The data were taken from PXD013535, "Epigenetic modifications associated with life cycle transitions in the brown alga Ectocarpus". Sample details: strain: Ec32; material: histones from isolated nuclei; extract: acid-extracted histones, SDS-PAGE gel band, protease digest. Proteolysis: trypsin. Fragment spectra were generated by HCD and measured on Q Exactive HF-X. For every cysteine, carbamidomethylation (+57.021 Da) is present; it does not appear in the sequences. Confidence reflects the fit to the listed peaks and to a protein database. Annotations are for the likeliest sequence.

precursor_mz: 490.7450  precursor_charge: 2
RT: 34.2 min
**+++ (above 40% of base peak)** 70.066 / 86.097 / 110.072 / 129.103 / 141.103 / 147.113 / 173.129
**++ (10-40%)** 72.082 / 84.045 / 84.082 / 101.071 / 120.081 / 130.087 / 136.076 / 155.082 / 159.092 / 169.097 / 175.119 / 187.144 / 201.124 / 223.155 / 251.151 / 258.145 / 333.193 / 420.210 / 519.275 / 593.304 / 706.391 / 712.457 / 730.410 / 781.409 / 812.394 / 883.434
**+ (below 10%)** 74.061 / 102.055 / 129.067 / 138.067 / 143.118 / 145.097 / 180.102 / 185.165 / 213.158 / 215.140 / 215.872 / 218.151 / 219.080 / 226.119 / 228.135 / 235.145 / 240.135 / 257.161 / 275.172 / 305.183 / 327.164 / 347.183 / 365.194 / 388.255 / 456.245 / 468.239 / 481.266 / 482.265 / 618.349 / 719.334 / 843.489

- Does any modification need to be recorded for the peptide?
  No, none to report.

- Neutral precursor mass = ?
  Mass (neutral) 979.475 Da, computed as (m/z − 1.00728) × 2.

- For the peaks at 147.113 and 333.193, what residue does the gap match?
  The gap amounts to 186.080; the matching residue is tryptophan (W) at residue mass 186.079.

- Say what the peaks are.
  70.066 immonium P, 74.061 immonium T, 84.082 immonium K-17, 129.103 y1-18, 130.087 y1-17, 136.076 immonium Y, 141.103 a2, 147.113 y1, 159.092 immonium W, 169.097 b2, 226.119 b3, 327.164 b4, 333.193 y2, 812.394 y7, 883.434 y8

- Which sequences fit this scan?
  * PAGTYSAWK (confidence 99%)